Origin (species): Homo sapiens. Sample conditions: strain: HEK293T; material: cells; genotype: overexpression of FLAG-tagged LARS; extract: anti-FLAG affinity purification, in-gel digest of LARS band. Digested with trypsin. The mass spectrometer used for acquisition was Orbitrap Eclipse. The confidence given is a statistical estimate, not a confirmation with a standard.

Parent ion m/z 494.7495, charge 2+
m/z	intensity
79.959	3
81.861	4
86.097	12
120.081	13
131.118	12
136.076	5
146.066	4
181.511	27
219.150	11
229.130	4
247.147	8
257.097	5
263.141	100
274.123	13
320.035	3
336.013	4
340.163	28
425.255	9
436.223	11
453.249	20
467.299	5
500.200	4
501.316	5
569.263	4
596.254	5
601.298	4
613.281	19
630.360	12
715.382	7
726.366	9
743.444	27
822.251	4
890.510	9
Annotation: 86.097 (imm L/I) | 120.081 (imm F) | 263.141 (y2) | 274.123 (b2) | 340.163 (internal-PGGQ) | 453.249 (internal-PGGQL) | 596.254 (b6-NH3) | 601.298 (y6-NH3) | 613.281 (b6) | 715.382 (y7) | 726.366 (b7)
Peptide call: LC(cam)PGGQLPF
Conf.: 0.65